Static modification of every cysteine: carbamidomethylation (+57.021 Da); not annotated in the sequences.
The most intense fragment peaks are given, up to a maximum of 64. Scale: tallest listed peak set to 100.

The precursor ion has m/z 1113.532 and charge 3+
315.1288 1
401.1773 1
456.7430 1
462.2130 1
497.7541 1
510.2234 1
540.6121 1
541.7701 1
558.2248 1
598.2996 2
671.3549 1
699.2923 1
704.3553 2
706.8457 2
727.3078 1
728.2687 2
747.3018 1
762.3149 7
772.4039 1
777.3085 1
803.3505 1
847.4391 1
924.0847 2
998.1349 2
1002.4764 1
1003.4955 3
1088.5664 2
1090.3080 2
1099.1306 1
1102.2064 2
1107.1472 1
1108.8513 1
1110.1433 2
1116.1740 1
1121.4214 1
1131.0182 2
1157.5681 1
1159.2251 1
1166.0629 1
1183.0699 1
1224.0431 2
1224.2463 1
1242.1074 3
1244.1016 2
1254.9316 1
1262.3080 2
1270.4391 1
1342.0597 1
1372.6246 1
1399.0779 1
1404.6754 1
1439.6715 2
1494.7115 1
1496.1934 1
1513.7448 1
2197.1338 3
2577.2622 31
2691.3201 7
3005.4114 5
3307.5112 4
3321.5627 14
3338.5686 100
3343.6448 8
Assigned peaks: 3338.5686 [parent], 2577.2622 [y22], 2691.3201 [y23], 762.3149 [b6], 3005.4114 [y26], 2197.1338 [y18], 1002.4764 [y26^3+], 671.3549 [y11^2+], 497.7541 [y8^2+], 315.1288 [internal QAD], 462.2130 [b3], 1183.0699 [y20-H2O^2+], 1494.7115 [y26-NH3^2+], 847.4391 [y7]
Suggested sequence: WFQADNPPADQLLNEEEFLSFLHPEHSK (good, 90%)
Modifications: none; Calculated mass: 3337.5680 Da; Intensity explained: 63%; Cleavages seen: 8 of 27; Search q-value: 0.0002; Stretches of unproven order: W1-F2, A4-D5, P7-D10, Q11-E17, F18-S20, L22-K28

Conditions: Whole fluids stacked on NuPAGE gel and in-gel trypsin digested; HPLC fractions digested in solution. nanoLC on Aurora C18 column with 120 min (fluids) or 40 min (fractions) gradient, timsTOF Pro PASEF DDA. For digestion, trypsin was used. Spectra were acquired on timsTOF Pro.